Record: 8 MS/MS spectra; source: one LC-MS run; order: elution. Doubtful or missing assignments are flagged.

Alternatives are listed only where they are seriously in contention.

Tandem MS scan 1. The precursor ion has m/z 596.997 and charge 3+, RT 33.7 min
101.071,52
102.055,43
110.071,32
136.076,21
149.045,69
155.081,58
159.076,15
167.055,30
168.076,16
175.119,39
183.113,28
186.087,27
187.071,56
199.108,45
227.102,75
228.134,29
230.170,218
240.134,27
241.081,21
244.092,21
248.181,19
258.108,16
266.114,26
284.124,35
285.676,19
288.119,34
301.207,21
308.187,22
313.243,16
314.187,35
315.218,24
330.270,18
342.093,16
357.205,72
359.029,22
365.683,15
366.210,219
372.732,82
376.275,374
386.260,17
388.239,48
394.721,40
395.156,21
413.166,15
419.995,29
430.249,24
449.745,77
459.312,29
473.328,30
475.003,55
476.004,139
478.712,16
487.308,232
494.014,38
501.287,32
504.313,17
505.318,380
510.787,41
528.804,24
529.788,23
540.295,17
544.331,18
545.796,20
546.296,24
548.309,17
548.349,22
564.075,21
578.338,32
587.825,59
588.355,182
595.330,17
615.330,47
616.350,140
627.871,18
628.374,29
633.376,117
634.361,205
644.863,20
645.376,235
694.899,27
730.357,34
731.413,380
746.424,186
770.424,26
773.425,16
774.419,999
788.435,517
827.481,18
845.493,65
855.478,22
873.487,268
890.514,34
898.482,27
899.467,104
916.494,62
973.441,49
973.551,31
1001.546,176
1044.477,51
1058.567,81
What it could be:
1) [+229.1629]-GTVTGQ[+0.9840]VQGPEEK[+229.1629], probability 99%
Observed mass: 1787.969 Da
Peak assignments:
  774.419 b6
  788.435 y5
  731.413 y4
  505.318 y2
  376.275 y1
  873.487 b7
  645.376 b5
  487.308 b3
  366.210 y4²⁺
  230.170 cleaved tag
  634.361 y3
  746.424 a6
  588.355 b4
  1001.546 b8
  616.350 y3-H2O
  899.467 y6-NH3
  1058.567 b9
  449.745 y6-H2O²⁺
  227.102 int PE
  357.205 y4-H2O²⁺
  845.493 a7
  916.494 y6
  155.081 int GP
  187.071 int GQ[+0.9840]
  101.071 Imm-Q
  388.239 b2
  199.108 int PE-CO
  102.055 Imm-E
  394.721 y5²⁺
  284.124 int GPE
  288.119 int TGQ[+0.9840]
  973.551 a8
  459.312 a3
  228.134 int VQ
  186.087 int QG
  898.482 y6-H2O
  770.424 y5-H2O
  266.114 int GPE-H2O
  855.478 b7-H2O
  159.076 int TG
  413.166 int GPEE

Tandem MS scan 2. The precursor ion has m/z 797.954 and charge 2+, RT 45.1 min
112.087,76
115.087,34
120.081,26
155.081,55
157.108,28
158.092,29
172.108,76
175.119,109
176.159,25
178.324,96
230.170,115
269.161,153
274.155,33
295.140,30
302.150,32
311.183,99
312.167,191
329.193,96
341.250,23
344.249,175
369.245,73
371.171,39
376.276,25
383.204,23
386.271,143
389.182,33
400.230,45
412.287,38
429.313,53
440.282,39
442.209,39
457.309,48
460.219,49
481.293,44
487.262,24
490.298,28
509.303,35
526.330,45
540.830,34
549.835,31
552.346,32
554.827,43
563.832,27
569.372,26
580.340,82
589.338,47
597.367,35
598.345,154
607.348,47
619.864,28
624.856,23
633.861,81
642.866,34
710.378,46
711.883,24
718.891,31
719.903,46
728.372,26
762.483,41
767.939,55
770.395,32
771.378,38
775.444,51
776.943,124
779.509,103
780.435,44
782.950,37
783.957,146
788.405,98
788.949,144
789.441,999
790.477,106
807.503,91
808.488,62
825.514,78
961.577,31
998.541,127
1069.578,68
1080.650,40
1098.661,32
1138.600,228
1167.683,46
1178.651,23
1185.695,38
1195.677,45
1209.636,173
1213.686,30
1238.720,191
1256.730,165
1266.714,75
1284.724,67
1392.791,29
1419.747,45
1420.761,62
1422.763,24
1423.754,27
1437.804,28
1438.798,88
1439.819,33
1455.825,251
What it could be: none found
Observed mass: 1593.893 Da

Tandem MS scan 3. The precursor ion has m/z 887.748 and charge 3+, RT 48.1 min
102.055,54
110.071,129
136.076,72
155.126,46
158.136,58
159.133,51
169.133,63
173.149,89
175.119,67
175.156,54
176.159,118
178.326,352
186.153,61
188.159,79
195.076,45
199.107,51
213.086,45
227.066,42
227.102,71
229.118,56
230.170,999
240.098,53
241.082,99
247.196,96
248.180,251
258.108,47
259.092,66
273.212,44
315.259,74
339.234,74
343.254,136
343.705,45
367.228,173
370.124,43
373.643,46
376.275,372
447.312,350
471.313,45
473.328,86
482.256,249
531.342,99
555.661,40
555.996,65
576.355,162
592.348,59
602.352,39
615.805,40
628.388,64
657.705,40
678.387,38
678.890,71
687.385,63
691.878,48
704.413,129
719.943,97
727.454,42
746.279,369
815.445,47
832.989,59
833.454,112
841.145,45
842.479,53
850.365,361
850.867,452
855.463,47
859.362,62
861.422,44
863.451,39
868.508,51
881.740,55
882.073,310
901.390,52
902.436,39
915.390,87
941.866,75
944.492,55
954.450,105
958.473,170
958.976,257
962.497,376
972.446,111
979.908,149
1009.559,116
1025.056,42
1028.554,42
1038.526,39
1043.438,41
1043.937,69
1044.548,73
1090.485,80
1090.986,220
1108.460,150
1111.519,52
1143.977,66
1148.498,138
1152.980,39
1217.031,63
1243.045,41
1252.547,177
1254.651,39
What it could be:
1) [+229.1629]-HDC[+45.9877]DLLREQYEEEQEAK[+229.1629] + a sodium ion in place of a proton (+21.982 Da) (site open), probability 90%
Observed mass: 2660.222 Da
Peak assignments:
  230.170 cleaved tag
  850.867 b11²⁺ 13C
  962.497 y6
  376.275 y1
  746.279 b4
  850.365 b11²⁺
  447.312 y2
  882.073 precursor-NH3³⁺
  958.976 y13²⁺ 13C
  482.256 b2
  367.228 b1
  958.473 y13²⁺
  576.355 y3
  110.071 Imm-H
  704.413 y4
  833.454 y5
  972.446 b6
  1090.485 y15²⁺
  339.234 a1
  136.076 Imm-Y
  1043.937 b14²⁺ 13C
  687.385 y4-NH3
  859.362 b5
  881.740 precursor-H2O³⁺
  944.492 y6-H2O
  102.055 Imm-E
  1111.519 b7-NH3
  815.445 y5-H2O
  373.643 b4²⁺
  343.705 y4-H2O²⁺
  1043.438 b14²⁺

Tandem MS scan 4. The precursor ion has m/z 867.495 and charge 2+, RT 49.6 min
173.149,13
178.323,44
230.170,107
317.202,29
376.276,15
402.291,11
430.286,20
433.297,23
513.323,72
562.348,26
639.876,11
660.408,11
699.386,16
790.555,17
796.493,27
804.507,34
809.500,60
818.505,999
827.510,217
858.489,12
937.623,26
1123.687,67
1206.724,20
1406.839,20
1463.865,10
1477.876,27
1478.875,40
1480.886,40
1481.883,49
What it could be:
1) [+229.1629]-SLT[+79.9663]GEFK[+229.1629]GK[+229.1629], probability 99%
Observed mass: 1732.975 Da
Peak assignments:
  818.505 precursor-H3PO4²⁺
  230.170 cleaved tag
  513.323 b3-H3PO4
  1123.687 y6
  317.202 b1
  937.623 y4
  562.348 y6²⁺
  433.297 y2
  1206.724 y7-H3PO4
  430.286 b2
  790.555 y3
  699.386 b5-H3PO4
  376.276 y1
  858.489 precursor-H2O²⁺
  402.291 a2
  660.408 y8-H3PO4²⁺

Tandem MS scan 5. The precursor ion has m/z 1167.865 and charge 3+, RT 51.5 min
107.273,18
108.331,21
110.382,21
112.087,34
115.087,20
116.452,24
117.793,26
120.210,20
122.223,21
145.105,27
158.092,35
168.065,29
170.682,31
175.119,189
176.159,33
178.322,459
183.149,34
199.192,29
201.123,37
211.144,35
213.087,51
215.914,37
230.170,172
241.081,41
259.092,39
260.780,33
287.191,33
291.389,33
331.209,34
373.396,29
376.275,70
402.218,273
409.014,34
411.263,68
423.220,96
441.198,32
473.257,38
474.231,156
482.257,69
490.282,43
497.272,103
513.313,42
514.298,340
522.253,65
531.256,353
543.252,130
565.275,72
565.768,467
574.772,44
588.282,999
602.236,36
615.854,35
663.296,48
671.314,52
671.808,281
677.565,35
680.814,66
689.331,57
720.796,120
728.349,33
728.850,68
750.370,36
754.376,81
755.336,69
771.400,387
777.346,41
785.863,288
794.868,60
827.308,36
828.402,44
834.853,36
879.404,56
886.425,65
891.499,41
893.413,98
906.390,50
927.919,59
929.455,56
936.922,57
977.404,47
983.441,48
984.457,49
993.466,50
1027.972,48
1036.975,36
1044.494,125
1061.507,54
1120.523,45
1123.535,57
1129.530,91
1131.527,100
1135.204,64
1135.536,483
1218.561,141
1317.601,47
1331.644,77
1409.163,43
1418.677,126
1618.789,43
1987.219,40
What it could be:
1) [+229.1629]-GDADTRT[+79.9663]NSPDLDSQSLSLSSGTDQEPLQ[+0.9840]R isolated at M+1, probability 85%
Observed mass: 3500.573 Da (M+1 peak)
Peak assignments:
  588.282 b4
  771.400 y6
  514.298 y4
  402.218 b2
  175.119 y1
  230.170 cleaved tag
  1218.561 y11
  1418.677 y13
  1044.494 y9
  497.272 y4-NH3
  1131.527 y10
  423.220 b6²⁺
  754.376 y6-NH3
  1331.644 y12
  565.275 b9-H3PO4²⁺
  886.425 y7
  689.331 b5
  671.314 b5-H2O
  828.402 b6-NH3
  1618.789 y15
  473.257 b3
  158.092 y1-NH3
  112.087 Imm-R-NH3
  287.191 b1
  441.198 int PDLD

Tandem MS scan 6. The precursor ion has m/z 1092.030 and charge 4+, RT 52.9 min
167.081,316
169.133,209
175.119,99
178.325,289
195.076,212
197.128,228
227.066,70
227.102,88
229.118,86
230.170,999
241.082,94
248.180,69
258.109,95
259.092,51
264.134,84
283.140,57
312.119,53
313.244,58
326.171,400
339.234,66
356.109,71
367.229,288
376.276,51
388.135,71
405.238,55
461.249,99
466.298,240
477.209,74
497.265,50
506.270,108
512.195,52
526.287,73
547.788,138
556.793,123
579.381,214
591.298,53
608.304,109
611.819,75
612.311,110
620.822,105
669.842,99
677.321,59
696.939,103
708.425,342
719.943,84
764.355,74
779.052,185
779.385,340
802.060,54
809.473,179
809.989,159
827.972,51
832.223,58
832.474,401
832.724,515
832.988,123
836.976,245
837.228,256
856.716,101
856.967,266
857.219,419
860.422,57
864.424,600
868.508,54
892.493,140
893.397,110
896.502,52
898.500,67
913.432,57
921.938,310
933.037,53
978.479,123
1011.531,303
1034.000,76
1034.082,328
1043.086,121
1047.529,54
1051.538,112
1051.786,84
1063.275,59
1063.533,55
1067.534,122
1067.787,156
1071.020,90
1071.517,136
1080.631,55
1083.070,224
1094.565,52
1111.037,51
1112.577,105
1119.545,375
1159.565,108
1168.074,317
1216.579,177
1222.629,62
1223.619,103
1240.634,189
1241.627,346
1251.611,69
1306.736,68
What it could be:
1) [+229.1629]-HVLETSDTQPVEIS[+79.9663]PSPPGQLN[+0.9840]GYQEK[+229.1629]ESSEAQSR isolated at M+1, probability 90%
Observed mass: 4364.091 Da (M+1 peak)
Peak assignments:
  230.170 cleaved tag
  864.424 y13²⁺
  326.171 int PVE
  1119.545 y18²⁺
  1241.627 b9 13C
  708.425 b4
  779.385 y19³⁺ 13C
  1168.074 y19²⁺
  921.938 y14²⁺
  1011.531 b7
  367.229 b1
  466.298 b2
  579.381 b3
  1240.634 b9
  779.052 y19³⁺
  809.473 b5
  547.788 b8-H2O²⁺
  1071.517 y17²⁺ 13C
  556.793 b8²⁺
  978.479 y15²⁺
  893.397 y8
  612.311 b9-NH3²⁺
  608.304 int PPGQLN[+0.9840]
  1159.565 y19-NH3²⁺
  506.270 b7²⁺
  1112.577 b8
  620.822 b9²⁺
  1223.619 b9-NH3
  461.249 y4
  175.119 y1
  1071.020 y17²⁺
  1034.000 y16-NH3²⁺
  611.819 b9-H2O²⁺
  764.355 y7
  1251.611 y21-NH3²⁺
  339.234 a1
  1222.629 b9-H2O
  677.321 y6
  913.432 y14-NH3²⁺
  283.140 int PGQ
  405.238 b5²⁺
  868.508 a6
  896.502 b6
  1094.565 b8-H2O
  1111.037 y18-NH3²⁺
  497.265 b7-H2O²⁺

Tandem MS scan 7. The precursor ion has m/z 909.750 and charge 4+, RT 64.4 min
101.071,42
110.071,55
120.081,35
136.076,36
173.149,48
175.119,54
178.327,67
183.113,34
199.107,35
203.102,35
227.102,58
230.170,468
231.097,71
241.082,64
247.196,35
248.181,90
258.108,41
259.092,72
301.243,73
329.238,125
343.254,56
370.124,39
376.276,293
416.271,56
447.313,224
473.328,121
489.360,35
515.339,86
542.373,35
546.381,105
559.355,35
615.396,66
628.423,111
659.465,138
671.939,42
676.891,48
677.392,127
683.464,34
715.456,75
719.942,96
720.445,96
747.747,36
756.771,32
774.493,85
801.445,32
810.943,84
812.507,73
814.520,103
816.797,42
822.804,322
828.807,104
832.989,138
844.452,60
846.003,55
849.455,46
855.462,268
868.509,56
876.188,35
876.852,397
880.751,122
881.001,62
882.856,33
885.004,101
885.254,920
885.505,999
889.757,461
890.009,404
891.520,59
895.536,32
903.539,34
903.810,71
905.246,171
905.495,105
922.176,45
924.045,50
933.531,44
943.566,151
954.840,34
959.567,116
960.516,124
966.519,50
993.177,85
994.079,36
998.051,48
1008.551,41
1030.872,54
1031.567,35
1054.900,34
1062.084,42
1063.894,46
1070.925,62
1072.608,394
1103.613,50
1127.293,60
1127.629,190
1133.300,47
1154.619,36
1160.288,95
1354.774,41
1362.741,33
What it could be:
1) [+229.1629]-VSVISVEEPPQ[+0.9840]RS[+79.9663]AGVK[+229.1629]VETTEDLVAK[+229.1629], probability 65%
2) [+229.1629]-VSVISVEEPPQRS[+79.9663]AGVK[+229.1629]VETTEDLVAK[+229.1629] isolated at M+1, probability 25%
The extra dalton could be deamidation or an isotope peak.
Observed mass: 3634.971 Da
Peak assignments for the first candidate:
  885.505 precursor-H3PO4⁴⁺ 13C
  885.254 precursor-H3PO4⁴⁺
  230.170 cleaved tag
  1072.608 b8
  376.276 y1
  855.462 y19³⁺
  447.313 y2
  905.246 precursor-H2O⁴⁺
  943.566 b7
  659.465 y4
  329.238 b1
  959.567 y14²⁺
  628.423 b4
  546.381 y3
  905.495 precursor-NH3⁴⁺
  814.520 b6
  515.339 b3
  774.493 y5
  993.177 b23³⁺
  810.943 b13-H3PO4²⁺
  715.456 b5
  301.243 a1
  844.452 b19³⁺
  416.271 b2
  846.003 y11²⁺
  1030.872 b24³⁺
  924.045 y13²⁺
  1063.894 b25³⁺
  994.079 y15-H3PO4²⁺
  747.747 y16³⁺
  903.539 y6
  954.840 b22³⁺
  1362.741 y21-H3PO4²⁺
  801.445 b18³⁺
  895.536 y12²⁺

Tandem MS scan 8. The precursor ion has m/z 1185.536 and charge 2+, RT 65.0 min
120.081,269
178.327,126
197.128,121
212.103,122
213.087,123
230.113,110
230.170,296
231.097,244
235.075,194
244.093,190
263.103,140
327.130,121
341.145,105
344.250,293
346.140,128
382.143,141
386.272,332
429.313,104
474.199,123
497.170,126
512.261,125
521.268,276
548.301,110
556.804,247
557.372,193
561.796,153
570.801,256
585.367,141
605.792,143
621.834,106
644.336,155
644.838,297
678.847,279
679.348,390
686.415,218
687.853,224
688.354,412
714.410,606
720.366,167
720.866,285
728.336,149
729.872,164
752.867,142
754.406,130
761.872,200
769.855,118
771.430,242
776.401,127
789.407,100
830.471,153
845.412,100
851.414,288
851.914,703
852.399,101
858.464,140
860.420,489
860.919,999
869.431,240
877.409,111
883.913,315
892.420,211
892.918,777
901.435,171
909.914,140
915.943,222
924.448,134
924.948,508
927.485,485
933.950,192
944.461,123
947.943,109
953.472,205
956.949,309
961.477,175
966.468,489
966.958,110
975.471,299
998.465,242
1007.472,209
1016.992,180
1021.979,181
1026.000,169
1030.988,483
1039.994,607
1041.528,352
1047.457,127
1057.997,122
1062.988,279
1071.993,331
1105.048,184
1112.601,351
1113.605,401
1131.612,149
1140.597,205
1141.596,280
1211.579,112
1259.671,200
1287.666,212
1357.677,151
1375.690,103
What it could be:
1) [+229.1629]-RAGAEGSS[+79.9663]NVFSM[+15.9949]FDQTQI, probability 95%
2) [+229.1629]-RAGAEGS[+79.9663]SNVFSM[+15.9949]FDQTQI, probability 5%
The fragments leave the site open.
Observed mass: 2369.057 Da
Peak assignments for the first candidate:
  714.410 b5
  927.485 b8-H3PO4
  1041.528 b9-H3PO4
  386.272 b1
  230.170 cleaved tag
  1141.596 b10-H3PO4 13C
  521.268 b9-H3PO4²⁺
  120.081 Imm-F
  570.801 b10-H3PO4²⁺
  771.430 b6
  687.853 b12-H3PO4²⁺
  686.415 a5
  1287.666 b11-H3PO4
  892.420 b15-H3PO4²⁺
  1140.597 b10-H3PO4
  557.372 a4
  644.336 b11-H3PO4²⁺
  830.471 a7
  585.367 b4
  858.464 b7
  754.406 b6-NH3
  429.313 a2

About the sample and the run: Origin (species): Mus musculus. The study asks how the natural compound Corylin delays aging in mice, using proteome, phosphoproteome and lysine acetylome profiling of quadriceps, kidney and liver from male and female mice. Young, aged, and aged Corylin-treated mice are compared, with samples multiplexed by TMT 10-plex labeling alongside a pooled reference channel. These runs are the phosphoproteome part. Cleavage enzyme: trypsin. Analysis was carried out on Orbitrap Fusion Lumos.